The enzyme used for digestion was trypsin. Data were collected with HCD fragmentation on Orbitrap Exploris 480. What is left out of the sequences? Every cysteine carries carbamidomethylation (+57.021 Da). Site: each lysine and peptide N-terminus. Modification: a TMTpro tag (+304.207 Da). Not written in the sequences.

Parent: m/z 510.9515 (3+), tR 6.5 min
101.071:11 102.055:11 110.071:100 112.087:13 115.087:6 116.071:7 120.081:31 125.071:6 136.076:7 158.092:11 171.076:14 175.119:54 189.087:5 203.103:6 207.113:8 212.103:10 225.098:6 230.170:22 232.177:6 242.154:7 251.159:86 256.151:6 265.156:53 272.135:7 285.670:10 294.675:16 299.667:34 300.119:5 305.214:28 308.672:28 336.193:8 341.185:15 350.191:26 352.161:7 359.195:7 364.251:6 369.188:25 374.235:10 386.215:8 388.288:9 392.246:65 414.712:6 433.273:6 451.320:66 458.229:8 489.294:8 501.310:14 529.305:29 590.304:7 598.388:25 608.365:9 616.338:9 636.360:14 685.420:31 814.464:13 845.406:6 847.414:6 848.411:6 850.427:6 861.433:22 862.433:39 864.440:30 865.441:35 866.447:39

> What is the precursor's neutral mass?
1529.833 Da, where the mass equals 3 times (m/z − 1.00728).

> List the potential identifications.
SHSTESFK
ID confidence: 0.99

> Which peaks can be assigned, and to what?
y(1) +K (451.320), y(2) +F (598.388), y(3) +S (685.420), y(4) +E (814.464), b(1) +S (392.246), b(2) +H (529.305), b(2)^2 (265.156), b(3) +S (616.338), b(3)^2 (308.672), b(4)^2 +T (359.195), b(2)-18^2 (256.151), b(3)-18^2 (299.667), b(4)-18^2 (350.191), b(5)-18^2 (414.712), b(6)-18^2 (458.229), a(1) (364.251), a(2) (501.310), internal-ST-18 (171.076), internal-ST (189.087), internal-HS (225.098), immonium E (102.055), immonium H (110.071), immonium F (120.081), intact tag (305.214)

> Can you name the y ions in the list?
y1, y2, y3 and y4.

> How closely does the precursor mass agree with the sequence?
The deviation from the calculated m/z of 510.9518 is -0.5 ppm.